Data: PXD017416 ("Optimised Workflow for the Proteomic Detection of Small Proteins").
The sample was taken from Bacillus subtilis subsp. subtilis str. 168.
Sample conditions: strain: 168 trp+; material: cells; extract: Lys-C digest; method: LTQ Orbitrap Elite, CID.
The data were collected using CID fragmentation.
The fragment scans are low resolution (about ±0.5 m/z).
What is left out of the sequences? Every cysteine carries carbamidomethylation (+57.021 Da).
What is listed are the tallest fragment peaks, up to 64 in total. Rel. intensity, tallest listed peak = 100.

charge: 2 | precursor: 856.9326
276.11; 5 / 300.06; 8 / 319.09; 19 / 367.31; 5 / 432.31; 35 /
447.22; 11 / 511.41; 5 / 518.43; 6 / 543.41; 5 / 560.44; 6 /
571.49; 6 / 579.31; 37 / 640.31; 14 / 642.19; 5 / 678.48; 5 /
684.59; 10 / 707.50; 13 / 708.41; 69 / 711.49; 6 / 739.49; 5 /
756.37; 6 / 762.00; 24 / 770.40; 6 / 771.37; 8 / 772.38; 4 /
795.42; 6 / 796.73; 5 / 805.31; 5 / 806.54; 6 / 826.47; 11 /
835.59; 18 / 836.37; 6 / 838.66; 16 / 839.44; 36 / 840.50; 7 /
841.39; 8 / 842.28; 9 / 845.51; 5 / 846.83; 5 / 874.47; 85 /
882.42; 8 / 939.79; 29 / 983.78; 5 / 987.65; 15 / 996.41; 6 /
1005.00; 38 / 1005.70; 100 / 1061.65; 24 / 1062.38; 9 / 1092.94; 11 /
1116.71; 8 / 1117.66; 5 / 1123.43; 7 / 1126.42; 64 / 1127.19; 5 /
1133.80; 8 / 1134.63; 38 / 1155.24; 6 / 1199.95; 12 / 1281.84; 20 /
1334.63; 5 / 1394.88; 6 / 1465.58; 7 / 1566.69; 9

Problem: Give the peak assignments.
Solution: y8 = 874.47, y9 = 1005.70, y10 = 1134.63, y11 = 1281.84, y12 = 1394.88, y13^2+ = 762.00, b2 = 319.09, b3 = 432.31, b4 = 579.31, b5 = 708.41, b6 = 839.44, b13 = 1566.69, y5-H2O = 543.41, y9-H2O = 987.65, y10-H2O = 1116.71, b11-H2O = 1334.63, b6 iso1 = 840.50

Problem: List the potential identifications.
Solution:
1. [Carbamyl]-FQLFEMPSETVLTK, probability 90%